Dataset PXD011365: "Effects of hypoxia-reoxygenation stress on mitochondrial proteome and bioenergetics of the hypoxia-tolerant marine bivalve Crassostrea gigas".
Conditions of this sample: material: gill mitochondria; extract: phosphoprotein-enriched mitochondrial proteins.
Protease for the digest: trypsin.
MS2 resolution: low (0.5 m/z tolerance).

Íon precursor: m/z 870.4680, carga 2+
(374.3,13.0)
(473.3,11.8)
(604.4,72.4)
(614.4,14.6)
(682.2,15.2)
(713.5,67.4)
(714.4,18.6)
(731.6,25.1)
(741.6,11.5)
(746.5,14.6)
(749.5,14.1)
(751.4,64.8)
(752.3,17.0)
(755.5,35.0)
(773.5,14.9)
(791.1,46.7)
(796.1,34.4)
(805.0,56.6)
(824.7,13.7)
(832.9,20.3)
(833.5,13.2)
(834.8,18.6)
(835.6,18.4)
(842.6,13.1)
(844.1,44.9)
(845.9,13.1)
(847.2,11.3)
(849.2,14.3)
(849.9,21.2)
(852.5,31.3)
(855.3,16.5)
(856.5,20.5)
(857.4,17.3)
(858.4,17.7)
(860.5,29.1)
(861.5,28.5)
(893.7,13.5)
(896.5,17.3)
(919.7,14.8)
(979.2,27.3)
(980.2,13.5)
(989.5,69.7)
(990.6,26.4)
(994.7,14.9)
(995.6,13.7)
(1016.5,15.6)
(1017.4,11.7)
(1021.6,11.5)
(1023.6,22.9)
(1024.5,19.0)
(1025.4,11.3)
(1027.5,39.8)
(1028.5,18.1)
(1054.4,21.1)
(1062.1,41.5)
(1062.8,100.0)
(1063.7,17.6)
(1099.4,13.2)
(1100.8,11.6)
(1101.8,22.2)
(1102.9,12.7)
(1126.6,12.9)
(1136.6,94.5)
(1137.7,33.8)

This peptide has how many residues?
15 residues.

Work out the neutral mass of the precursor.
1738.921 Da; that is (m/z − 1.00728) times 2.

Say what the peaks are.
y5 = 604.4, y6 +F = 751.4, y8 +FE = 1027.5, y9 +V = 1126.6, b6 = 614.4, b7 +V = 713.5, b8 +F = 860.5, b9 +E = 989.5, b10 +F = 1136.6, b13 2+ +PEF = 755.5, b14 2+ or y14-H2O 2+ = 805.0, b7 isotope = 714.4, y6 isotope = 752.3, b9 isotope = 990.6, y8 isotope = 1028.5, b10 isotope = 1137.7

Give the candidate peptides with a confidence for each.
LTGKDVVFEFPEFVL 99%

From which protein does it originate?
40S ribosomal protein S7 (A0A8W8L439), residues 226 to 240; number of other genes with the same peptide: 8.

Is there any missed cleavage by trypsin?
It contains 1, located after K4.